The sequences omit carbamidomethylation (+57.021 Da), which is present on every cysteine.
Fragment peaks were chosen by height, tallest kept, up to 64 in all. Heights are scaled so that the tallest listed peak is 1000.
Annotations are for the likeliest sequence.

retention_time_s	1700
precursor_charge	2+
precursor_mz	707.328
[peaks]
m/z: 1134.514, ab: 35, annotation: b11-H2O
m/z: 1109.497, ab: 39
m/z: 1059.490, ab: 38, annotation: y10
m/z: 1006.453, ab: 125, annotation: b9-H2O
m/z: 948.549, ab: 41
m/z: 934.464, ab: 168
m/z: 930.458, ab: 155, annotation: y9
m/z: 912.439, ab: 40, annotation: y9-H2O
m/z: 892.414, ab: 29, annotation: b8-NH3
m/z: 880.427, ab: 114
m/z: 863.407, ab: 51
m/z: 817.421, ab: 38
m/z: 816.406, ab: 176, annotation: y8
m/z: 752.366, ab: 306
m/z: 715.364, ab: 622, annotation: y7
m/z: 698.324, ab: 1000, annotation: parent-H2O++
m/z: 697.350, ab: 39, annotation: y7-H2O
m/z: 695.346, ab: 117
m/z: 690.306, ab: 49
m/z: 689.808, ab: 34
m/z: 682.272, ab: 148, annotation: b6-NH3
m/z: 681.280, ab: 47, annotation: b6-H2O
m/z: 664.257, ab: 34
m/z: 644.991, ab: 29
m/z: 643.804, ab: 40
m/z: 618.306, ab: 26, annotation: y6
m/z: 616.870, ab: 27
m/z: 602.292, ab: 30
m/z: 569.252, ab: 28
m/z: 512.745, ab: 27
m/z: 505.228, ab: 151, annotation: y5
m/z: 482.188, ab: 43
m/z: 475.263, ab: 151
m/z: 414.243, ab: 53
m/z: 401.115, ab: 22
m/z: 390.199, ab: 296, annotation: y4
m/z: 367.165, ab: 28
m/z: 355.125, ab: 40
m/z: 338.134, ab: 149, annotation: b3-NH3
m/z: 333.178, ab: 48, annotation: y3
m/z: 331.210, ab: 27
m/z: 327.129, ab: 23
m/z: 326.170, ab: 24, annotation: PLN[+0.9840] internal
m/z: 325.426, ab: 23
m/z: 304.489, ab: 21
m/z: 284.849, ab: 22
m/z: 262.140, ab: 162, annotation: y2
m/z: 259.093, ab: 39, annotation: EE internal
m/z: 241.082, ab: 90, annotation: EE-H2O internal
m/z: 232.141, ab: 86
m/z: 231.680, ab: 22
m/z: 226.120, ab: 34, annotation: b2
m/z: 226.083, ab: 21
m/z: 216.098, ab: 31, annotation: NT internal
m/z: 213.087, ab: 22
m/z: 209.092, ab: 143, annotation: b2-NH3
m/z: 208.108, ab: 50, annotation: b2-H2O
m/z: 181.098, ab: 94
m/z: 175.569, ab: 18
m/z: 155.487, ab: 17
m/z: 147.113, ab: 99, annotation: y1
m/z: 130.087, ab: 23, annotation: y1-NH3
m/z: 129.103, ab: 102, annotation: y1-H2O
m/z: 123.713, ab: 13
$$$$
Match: QPEENTPLN[+0.9840]GADK 99%
Molecular formula: C58H92N16O25
Intensity explained: 67%
Bonds covered: 11 of 12
Source protein: TPA-induced transmembrane protein (TTMP, Q5BVD1)
Residues: 21-33
Observed mass: 1412.641 Da

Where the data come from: The sample was sourced from Homo sapiens. Protein cleavage by trypsin. For these spectra the fragmentation method was HCD.